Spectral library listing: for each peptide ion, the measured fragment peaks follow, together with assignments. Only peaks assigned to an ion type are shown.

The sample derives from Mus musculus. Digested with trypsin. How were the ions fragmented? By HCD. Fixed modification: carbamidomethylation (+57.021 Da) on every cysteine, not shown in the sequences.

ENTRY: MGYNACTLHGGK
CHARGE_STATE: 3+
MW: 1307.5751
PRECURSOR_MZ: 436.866
"mz","Rel. Int.","assignment"
"104.053","657","M immonium"
"110.072","329","H immonium"
"129.102","350","y(1)-H2O"
"130.086","218","y(1)-NH3"
"133.043","90","C(cam) immonium"
"136.076","999","Y immonium"
"147.113","243","y(1)"
"158.093","111","NA-CO internal"
"161.074","54","a(2)"
"186.088","62","NA internal"
"189.069","91","b(2)"
"193.097","534","GY-CO internal"
"195.088","114","HG internal"
"204.134","53","y(2)"
"221.092","109","GY internal"
"261.156","272","y(3)"
"278.113","77","YN internal"
"335.135","75","GYN internal"
"380.204","70","y(4)-H2O"
"386.692","52","y(7)²⁺"
"398.215","328","y(4)"
"511.299","101","y(5)"
"612.346","146","y(6)"
"772.377","151","y(7)"
"843.414","117","y(8)"
"957.457","82","y(9)"
END
Certainty: 99%

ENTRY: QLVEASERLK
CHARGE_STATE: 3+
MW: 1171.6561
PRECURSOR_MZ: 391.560
"mz","Rel. Int.","assignment"
"101.071","205","a(1)"
"102.055","523","E immonium"
"129.102","957","y(1)-H2O"
"130.087","573","y(1)-NH3"
"147.113","587","y(1)"
"185.165","492","LV-CO internal"
"201.124","720","VE-CO internal"
"213.160","166","LV internal"
"214.155","252","a(2)"
"224.139","767","b(2)-H2O"
"229.118","362","VE internal"
"260.197","194","y(2)"
"316.690","313","y(5)²⁺"
"323.208","540","b(3)-H2O"
"352.208","219","y(6)²⁺"
"373.183","160","SER internal"
"385.556","162","parent-H2O³⁺"
"407.725","657","y(7)-H2O²⁺"
"416.298","287","y(3)"
"452.251","437","b(4)-H2O"
"545.341","318","y(4)"
"632.373","999","y(5)"
"703.410","898","y(6)"
"814.443","159","y(7)-H2O"
"832.453","433","y(7)"
END
Certainty: 99%